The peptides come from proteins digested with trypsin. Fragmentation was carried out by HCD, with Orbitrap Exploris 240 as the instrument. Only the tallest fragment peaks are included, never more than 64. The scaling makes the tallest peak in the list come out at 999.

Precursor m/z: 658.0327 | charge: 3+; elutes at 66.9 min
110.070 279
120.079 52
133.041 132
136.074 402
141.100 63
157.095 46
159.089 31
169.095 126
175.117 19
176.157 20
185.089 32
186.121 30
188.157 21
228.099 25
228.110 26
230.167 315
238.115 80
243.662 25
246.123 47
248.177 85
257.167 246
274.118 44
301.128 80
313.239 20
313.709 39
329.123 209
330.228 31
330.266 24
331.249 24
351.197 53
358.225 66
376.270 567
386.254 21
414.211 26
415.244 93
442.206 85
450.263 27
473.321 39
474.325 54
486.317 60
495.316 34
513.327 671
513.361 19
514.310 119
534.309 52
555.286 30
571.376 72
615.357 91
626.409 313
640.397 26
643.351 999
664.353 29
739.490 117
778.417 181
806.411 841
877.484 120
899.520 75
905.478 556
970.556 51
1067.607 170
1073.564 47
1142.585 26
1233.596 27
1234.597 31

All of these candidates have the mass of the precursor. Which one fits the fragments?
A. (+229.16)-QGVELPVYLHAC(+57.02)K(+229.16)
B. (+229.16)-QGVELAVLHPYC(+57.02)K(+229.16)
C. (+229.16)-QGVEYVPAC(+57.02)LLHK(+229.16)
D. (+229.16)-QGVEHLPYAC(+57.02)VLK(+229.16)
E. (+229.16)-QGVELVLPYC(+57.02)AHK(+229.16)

(C)
Tally of matched b and y ions: 5 for A, 5 for B, 19 for C, 5 for D and 7 for E.

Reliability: firm, 99%
What each peak is: 643.351 b4, 806.411 b5, 513.327 y2, 376.270 y1, 905.478 b6, 136.074 immonium Y, 230.167 cleaved tag, 626.409 y3, 110.070 immonium H, 257.167 y2++, 329.123 int(PAC(+57.02)), 778.417 a5, 1067.607 y7, 133.041 immonium C(cam), 169.095 int(PA), 877.484 a6, 514.310 b3, 739.490 y4, 415.244 b2, 615.357 a4, 442.206 int(PAC(+57.02)L), 899.520 y5, 358.225 b1, 141.100 int(PA-CO), 486.317 a3, 534.309 y7++, 970.556 y6, 246.123 int(C(+57.02)L-CO), 1073.564 b8, 157.095 int(GV), 274.118 int(C(+57.02)L), 313.709 y3++, 495.316 y2-H2O, 1234.597 b9 isotope, 330.228 a1, 555.286 int(PAC(+57.02)LL), 450.263 y5++, 1233.596 b9